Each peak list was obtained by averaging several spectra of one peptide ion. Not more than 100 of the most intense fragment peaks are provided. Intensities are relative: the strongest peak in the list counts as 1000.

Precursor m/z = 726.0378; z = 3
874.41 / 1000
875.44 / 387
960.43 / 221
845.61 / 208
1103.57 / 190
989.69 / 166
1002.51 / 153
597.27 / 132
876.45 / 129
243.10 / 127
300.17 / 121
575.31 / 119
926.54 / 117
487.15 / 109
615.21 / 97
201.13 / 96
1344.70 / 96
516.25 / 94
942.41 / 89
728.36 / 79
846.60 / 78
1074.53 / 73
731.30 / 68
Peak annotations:
874.41,y_8
875.44,y_8 iso1
960.43,b_9
845.61,y_16(2+)
1103.57,y_10
989.69,y_18(2+)
1002.51,y_9
243.10,y_2-17
575.31,y_5
487.15,b_4
1344.70,y_13
942.41,b_9-18
Potential peptides: {"TPQC(+57.02)TMLGALTKPSDESVLK": 0.90}
Formula: C92H158N24O32S2 | Intensity explained: 73% | Bonds covered: 8 of 19 | Residues whose order the peaks leave open: T1-P2, Q3-C4, T5-L7, G8-A9, P13-D15, E16-K20

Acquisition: The sample was sourced from Zea mays. Peptides were fragmented with HCD. Fragment masses are of low resolution, good to about 0.5 m/z.